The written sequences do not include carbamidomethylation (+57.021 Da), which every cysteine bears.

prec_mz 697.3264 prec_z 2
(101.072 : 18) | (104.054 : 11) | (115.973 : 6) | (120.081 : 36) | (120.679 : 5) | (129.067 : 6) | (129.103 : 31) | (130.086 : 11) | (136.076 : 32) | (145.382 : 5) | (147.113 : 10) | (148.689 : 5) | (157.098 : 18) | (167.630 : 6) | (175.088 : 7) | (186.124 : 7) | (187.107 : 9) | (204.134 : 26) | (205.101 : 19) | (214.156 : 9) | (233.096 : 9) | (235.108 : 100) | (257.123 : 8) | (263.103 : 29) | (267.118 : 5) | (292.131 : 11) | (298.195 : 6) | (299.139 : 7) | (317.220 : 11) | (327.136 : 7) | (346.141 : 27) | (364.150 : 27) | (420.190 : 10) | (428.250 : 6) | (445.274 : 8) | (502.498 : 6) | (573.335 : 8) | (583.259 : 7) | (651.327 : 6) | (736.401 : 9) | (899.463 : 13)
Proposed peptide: DFTMYYQQIGK (confident, 99%)
Formula: C64H92N14O19S | Monoisotopic mass: 1392.6384 Da | Precursor mass error: -0.1 ppm | Share of listed intensity explained: 84% | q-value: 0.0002 | Species: Cupriavidus necator
Ions assigned:
  101.072 Imm-Q
  104.054 Imm-M
  120.081 Imm-F
  129.103 y1-H2O
  130.086 y1-NH3
  136.076 Imm-Y
  147.113 y1
  186.124 y2-H2O
  187.107 y2-NH3
  204.134 y2
  205.101 int. TM-CO
  233.096 int. TM
  235.108 a2
  257.123 int. QQ
  263.103 b2
  292.131 int. YQ
  299.139 int. YY-CO
  317.220 y3
  327.136 int. YY
  346.141 b3-H2O
  364.150 b3
  420.190 int. YQQ
  428.250 y4-NH3
  445.274 y4
  573.335 y5
  736.401 y6
  899.463 y7

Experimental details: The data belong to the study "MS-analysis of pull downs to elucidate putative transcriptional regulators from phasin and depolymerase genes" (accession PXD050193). Source organism: Cupriavidus necator H16. Digestion protease: trypsin. Measurements were performed with Q Exactive HF as the instrument. These are deconvoluted peaks, so an ion of higher charge, the precursor included, can appear at its 1+ m/z.